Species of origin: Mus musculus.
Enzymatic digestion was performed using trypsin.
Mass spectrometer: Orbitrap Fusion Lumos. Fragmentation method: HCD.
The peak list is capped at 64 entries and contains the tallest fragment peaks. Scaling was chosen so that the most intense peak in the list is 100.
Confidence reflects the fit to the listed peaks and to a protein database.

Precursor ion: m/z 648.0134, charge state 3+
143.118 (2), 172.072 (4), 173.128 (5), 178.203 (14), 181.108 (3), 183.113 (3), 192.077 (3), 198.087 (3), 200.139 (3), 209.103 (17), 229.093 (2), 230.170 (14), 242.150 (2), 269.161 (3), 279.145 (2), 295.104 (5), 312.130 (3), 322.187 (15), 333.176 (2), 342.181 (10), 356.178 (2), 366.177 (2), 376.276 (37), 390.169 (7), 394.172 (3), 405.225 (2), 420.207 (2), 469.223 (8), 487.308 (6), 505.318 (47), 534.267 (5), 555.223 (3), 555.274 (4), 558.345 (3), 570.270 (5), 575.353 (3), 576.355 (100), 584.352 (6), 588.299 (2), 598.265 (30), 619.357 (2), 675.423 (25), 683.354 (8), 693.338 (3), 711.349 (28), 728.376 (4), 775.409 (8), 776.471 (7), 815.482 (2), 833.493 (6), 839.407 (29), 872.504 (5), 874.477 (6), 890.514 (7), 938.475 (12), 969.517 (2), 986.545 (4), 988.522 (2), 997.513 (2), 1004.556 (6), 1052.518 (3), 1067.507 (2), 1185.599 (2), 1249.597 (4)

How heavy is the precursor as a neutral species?
Neutral mass = 3 × (m/z − 1.00728) = 1941.018 Da.

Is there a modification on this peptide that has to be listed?
Reportable modification: yes; oxidation on M4 and a TMT 6/10/11-plex tag on K16.

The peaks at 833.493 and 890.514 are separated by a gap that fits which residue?
Subtraction gives 57.021, which matches the residue mass of glycine (G) (57.021).

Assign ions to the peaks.
172.07 int. NG
181.11 a2
209.10 b2
229.09 int. NGG
230.17 tag ion
242.15 int. IQ
322.19 b3
356.18 b6 2+
376.28 y1
390.17 int. LM(ox)E
405.23 b4-CH4SO
420.21 b7 2+
469.22 b4
487.31 y2-H2O
505.32 y2
534.27 b5-CH4SO
555.27 b10 2+
558.35 y3-H2O
570.27 a5
576.36 y3
598.27 b5
675.42 y4
683.35 a6
693.34 b6-H2O
711.35 b6
775.41 b7-CH4SO
776.47 y5
815.48 y6-H2O
833.49 y6
839.41 b7
872.50 y7-H2O
874.48 b8-CH4SO
890.51 y7
938.48 b8
986.55 y8-H2O
988.52 b9-CH4SO
1004.56 y8
1052.52 b9
1249.60 b12-H2O

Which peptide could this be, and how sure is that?
AHLM(ox)EIQVNGGTVAEK(tmt)
Reliability: high, 99%

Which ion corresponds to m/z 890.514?
That peak, m/z 890.514, is y7: the last 7 residues (GGTVAEK), charge 1+.